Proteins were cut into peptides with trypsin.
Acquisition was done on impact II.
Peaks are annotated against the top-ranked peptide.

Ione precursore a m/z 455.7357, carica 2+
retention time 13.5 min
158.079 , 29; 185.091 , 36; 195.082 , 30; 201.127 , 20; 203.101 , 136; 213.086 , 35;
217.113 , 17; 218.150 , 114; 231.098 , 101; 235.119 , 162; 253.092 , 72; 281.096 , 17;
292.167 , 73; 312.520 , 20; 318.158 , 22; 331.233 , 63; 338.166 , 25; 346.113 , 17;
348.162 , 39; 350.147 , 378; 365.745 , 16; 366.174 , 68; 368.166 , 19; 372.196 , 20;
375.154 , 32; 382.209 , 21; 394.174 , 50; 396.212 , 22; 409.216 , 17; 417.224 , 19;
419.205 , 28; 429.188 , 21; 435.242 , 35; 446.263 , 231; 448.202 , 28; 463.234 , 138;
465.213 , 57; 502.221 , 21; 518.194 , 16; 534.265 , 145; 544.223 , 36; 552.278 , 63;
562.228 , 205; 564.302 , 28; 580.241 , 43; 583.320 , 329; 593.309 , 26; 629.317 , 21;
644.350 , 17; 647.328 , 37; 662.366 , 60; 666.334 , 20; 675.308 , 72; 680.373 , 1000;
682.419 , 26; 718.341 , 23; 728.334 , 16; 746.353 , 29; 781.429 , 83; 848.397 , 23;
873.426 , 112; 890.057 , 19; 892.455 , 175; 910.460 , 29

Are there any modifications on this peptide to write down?
No reportable modification.

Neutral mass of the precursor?
Computed: 909.457 Da. Method: (m/z − 1.00728) × 2.

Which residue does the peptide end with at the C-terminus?
The residue is lysine (K).

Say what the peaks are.
680.373: y6
350.147: internal PHD
583.320: y5
446.263: y4
562.228: b5-H2O
235.119: internal PH
463.234: internal PHDI
203.101: a2
218.150: y2
231.098: b2
781.429: y7
292.167: y5++
675.308: b6-H2O
253.092: internal HD
331.233: y3
662.366: y6-H2O
465.213: b4
580.241: b5
213.086: b2-H2O
910.460: precursor
746.353: b7-H2O
382.209: y7-H2O++
201.127: y2-NH3

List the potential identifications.
#1 ETPHDIAK	0.99

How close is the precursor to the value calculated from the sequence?
That is an error of +1.4 ppm, since the calculated m/z is 455.7351.

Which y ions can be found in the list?
y2, y3, y4, y5, y6 and y7.

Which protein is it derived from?
Sorbitol dehydrogenase (Sord, P27867), residues 227 to 234.